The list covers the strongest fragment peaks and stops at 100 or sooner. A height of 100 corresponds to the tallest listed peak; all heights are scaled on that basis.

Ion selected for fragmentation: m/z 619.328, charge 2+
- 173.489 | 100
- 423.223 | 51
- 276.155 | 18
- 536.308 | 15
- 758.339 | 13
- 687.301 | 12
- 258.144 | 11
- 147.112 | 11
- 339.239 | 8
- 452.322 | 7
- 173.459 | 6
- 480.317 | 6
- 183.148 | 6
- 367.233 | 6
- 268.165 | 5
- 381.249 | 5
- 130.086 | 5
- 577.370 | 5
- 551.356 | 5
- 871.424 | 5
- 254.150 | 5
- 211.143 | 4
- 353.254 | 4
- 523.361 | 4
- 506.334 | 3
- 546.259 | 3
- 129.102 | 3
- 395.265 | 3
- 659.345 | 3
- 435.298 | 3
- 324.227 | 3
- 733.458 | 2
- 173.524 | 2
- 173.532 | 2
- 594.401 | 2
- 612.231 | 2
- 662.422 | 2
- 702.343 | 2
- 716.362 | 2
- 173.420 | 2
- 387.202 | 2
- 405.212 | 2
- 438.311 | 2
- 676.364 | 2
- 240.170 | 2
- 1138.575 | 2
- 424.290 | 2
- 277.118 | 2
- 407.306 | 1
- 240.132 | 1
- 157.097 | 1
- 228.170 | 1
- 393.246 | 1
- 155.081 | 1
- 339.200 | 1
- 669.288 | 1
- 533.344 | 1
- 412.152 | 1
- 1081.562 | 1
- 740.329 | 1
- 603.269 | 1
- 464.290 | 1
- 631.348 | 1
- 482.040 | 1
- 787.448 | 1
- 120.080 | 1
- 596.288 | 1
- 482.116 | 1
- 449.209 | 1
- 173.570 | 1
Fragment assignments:
y1 +K 147.112
y2 +E 276.155
y3 +F 423.223
y4 +L 536.308
y5 +C[Trioxidation] 687.301
y6 +A 758.339
y7 +L 871.424
y9 +PL 1081.562
y10 +G 1138.575
b2 +VG 157.097
b3 +P 254.150
b4 +L 367.233
b5 +L 480.317
b6 +A 551.356
b7 +C[Trioxidation] 702.343
y1-NH3 130.086
y2-H2O 258.144
y3-H2O 405.212
y5-H2O 669.288
y6-H2O 740.329
b6-H2O 533.344
a2 129.102
a4 339.239
a5 452.322
a6 523.361
GP internal 155.081
PL-CO internal 183.148
PL internal 211.143
GPL internal 268.165
FE internal 277.118
PLL internal 324.227
GPLL internal 381.249
PLLA internal 395.265
C[Trioxidation]LF internal 412.152
LLAC[Trioxidation] internal 449.209
PLLAC[Trioxidation] internal 546.259
PLLAC[Trioxidation]L internal 659.345
F immonium 120.080
Peptide candidates:
* VGPLLAC[Trioxidation]LFEK (prob. 90%)
Calculated mass: 1236.6424 Da | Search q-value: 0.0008 | Precursor neutral mass: 1236.641 Da

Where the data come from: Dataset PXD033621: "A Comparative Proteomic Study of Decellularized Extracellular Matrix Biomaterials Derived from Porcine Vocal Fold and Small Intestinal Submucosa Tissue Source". Species sampled: Sus scrofa. The study compares the proteomes of decellularized extracellular matrix (dECM) biomaterials from two porcine tissue sources. Native vocal fold tissue, vocal fold dECM, and a commercial small intestinal submucosa dECM were each analysed in six runs. Sample conditions: material: small intestinal submucosa; treatment: decellularized (commercial). Digestion was done with trypsin. Recorded on Orbitrap Fusion.